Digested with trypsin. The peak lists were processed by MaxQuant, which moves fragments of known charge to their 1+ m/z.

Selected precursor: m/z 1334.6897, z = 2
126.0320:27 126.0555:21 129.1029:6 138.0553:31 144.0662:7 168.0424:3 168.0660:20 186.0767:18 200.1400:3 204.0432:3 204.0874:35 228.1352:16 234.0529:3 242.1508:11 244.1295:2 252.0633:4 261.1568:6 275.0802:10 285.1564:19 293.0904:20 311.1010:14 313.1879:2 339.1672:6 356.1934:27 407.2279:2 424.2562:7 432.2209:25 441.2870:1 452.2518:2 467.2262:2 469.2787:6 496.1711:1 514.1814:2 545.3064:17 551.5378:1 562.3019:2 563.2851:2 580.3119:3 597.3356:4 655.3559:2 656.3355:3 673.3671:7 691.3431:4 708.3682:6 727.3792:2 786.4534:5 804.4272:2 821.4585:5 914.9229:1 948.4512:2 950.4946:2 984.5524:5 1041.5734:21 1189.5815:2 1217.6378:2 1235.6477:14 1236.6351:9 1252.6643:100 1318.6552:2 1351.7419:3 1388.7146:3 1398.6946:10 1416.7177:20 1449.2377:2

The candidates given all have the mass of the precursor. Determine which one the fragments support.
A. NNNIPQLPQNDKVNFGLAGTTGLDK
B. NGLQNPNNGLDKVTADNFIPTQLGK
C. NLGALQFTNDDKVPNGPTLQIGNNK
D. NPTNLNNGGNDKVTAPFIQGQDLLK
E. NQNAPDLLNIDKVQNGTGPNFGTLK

C (NLGALQFTNDDKVPNGPTLQIGNNK). Per candidate, the matched b and y ions number 0 for A, 1 for B, 15 for C, 0 for D and 0 for E.

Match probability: 0.99
Matched peaks: 129.1029 (y1-H2O) | 200.1400 (a2) | 228.1352 (b2) | 242.1508 (int LQ) | 244.1295 (y2-NH3) | 261.1568 (y2) | 285.1564 (b3) | 313.1879 (int ALQ) | 339.1672 (b4-NH3) | 356.1934 (b4) | 432.2209 (y4) | 441.2870 (a5) | 452.2518 (b5-NH3) | 467.2262 (int PNGPT) | 469.2787 (b5) | 545.3064 (y5) | 580.3119 (b6-NH3) | 597.3356 (b6) | 656.3355 (y6-NH3) | 673.3671 (y6) | 727.3792 (b7-NH3) | 786.4534 (y7) | 984.5524 (y9) | 1041.5734 (y10) | 1235.6477 (y12-NH3) | 1252.6643 (y12) | 1351.7419 (y13) | 1388.7146 (a13) | 1398.6946 (b13-H2O) | 1416.7177 (b13)